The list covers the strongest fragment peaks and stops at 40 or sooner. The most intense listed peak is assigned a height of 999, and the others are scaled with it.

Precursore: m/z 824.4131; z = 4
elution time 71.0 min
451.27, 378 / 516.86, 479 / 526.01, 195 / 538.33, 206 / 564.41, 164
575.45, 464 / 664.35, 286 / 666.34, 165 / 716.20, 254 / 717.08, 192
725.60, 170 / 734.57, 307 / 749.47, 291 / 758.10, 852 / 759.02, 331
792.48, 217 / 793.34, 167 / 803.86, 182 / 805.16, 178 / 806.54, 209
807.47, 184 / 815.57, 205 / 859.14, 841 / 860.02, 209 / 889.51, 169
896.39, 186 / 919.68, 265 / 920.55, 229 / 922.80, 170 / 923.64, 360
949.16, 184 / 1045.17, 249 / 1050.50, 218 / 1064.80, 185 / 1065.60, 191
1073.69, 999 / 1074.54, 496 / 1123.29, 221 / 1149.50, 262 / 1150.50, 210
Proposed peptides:
- [TMTpro]-MEVGPTMVGDEQSDPELMQHLGASK[TMTpro] (prob. 0.99)
Mods: a TMTpro tag on the N-terminus and a TMTpro tag on K25
Monoisotopic mass: 3293.6227 Da
Error: +0.2 ppm
Share of listed intensity explained: 51%
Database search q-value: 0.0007
Protein's organism: Homo sapiens
Residues whose order the peaks leave open: M1-V3, G4-M7, D10-Q12, P15-L21, G22-A23
Annotated peaks: 1073.69 -> y17 2+, 758.10 -> y11 2+, 859.14 -> y13 2+, 575.45 -> b8 2+, 451.27 -> y1, 664.35 -> b3, 1149.50 -> b8, 716.20 -> y17 3+, 1045.17 -> y16 2+, 1123.29 -> y18 2+, 1050.50 -> b7, 1150.50 -> b8 M+1, 806.54 -> y12-H2O 2+, 538.33 -> y2, 815.57 -> y12 2+, 666.34 -> y4

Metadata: The sample was taken from Homo sapiens. Experimental condition: material: retina (macular punch inferior to fovea); mixed in multiplex: post-mortem interval 12 h and 18 h, 7 donors; fraction: high pH fraction 22% acetonitrile. Digestion: trypsin. Recorded with CID fragmentation (instrument: Orbitrap Eclipse). Expect fragment mass errors of up to 0.5 m/z.